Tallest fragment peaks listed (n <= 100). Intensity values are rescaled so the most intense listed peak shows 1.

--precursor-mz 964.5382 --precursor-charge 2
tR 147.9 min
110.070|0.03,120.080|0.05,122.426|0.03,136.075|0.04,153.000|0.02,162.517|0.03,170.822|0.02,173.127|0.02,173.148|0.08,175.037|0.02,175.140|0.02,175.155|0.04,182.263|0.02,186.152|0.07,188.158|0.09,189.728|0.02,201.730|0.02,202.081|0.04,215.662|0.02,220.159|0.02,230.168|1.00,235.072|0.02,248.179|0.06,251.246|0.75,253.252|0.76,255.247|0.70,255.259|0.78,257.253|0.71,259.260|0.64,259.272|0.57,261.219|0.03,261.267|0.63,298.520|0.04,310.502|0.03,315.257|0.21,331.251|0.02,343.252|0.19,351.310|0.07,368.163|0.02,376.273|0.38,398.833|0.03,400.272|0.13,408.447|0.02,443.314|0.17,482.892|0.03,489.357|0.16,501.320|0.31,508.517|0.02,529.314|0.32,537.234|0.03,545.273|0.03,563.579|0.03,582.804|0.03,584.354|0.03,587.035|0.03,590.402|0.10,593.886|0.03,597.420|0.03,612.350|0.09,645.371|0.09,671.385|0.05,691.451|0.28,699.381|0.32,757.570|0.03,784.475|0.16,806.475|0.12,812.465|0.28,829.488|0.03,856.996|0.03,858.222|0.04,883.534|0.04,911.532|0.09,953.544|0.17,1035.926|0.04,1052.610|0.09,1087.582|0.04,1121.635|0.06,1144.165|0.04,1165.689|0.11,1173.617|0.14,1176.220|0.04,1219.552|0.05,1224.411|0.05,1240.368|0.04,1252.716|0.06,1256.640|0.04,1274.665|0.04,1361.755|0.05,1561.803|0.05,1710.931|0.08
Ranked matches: {"[+229.1629]-LGEM[+15.9949]SIVFDTTLK[+229.1629]": "almost certain"}
Modifications: a TMT 6/10/11-plex tag on the N-terminus, oxidation on M4 and a TMT 6/10/11-plex tag on K13 | Chemical formula: C81[13C]8H148N16[15N]2O26S | Calculated mass: 1927.0742 Da | Cleavages seen: 12 of 12 | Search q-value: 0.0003 | Protein: VWFD domain-containing protein (MGAL_10B092382A, A0A8B6HNF8) | Species: Mytilus galloprovincialis
Matched peaks: 376.273 y1, 489.357 y2, 590.402 y3, 691.451 y4, 806.475 y5, 953.544 y6, 1052.610 y7, 1165.689 y8, 1252.716 y9, 343.252 b1, 400.272 b2, 529.314 b3, 612.350 b4-CH4SO, 699.381 b5-CH4SO, 812.465 b6-CH4SO, 911.532 b7-CH4SO, 1274.665 b10-CH4SO, 315.257 a1, 501.320 a3, 120.080 imm. F, 230.168 tag ion

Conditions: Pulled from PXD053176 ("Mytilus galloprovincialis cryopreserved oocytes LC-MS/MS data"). The biological material was derived from Mytilus galloprovincialis. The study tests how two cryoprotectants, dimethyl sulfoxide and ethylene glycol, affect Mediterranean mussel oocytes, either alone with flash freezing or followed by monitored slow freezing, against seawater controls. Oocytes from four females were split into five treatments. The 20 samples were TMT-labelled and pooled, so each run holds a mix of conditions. Recorded for this sample: material: oocytes; multiplexed conditions: seawater control, DMSO 1.5 M, ethylene glycol 1.5 M, each cryoprotectant with flash freezing or monitored slow freezing; fraction: 7. Proteins were subjected to digestion with trypsin. Measurements were performed with LTQ Orbitrap Elite as the instrument.